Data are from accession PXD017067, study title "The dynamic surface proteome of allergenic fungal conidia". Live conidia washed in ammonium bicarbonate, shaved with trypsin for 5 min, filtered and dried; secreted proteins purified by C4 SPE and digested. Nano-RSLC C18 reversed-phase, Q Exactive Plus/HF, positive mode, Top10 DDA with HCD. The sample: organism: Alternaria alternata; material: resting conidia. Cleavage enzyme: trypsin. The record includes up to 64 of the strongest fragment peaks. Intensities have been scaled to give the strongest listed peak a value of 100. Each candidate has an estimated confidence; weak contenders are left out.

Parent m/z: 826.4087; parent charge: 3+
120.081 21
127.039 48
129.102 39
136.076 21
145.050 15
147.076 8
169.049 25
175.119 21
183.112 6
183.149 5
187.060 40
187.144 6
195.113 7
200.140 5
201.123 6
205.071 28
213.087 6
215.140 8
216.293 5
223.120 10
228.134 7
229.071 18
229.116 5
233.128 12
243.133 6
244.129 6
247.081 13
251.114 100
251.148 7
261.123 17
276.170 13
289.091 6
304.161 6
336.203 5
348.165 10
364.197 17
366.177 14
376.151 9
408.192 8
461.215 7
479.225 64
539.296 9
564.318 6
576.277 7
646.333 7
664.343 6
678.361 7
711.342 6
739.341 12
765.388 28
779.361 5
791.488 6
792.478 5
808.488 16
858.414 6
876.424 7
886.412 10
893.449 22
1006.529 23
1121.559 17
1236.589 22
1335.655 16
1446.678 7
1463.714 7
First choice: [Acetyl]-AHLDPYFKQVDDLQSNFIER
Certainty: 0.99
Other candidates: -
Modifications: acetylation on the N-terminus
Backbone bonds with an ion: 17 of 19
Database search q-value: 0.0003
Precursor neutral mass: 2476.204 Da
Order not shown by the fragments: A1-H2, F17-I18
Interpreted peaks: 175.119 y1 | 304.161 y2 | 564.318 y4 | 678.361 y5 | 765.388 y6 | 893.449 y7 | 1006.529 y8 | 1121.559 y9 | 1236.589 y10 | 1335.655 y11 | 1463.714 y12 | 251.114 b2 | 364.197 b3 | 479.225 b4 | 576.277 b5 | 739.341 b6 | 886.412 b7 | 876.424 y7-NH3 | 1446.678 y12-NH3 | 461.215 b4-H2O | 223.120 a2 | 336.203 a3 | 711.342 a6 | 858.414 a7 | 200.140 int QV-CO | 213.087 int DP | 215.140 int IE-CO | 228.134 int QV | 233.128 int PY-CO | 243.133 int IE | 251.148 int HL | 261.123 int PY | 276.170 int FK | 366.177 int HLD | 376.151 int DPY | 408.192 int PYF | 664.343 int PYFKQ | 120.081 imm. F | 136.076 imm. Y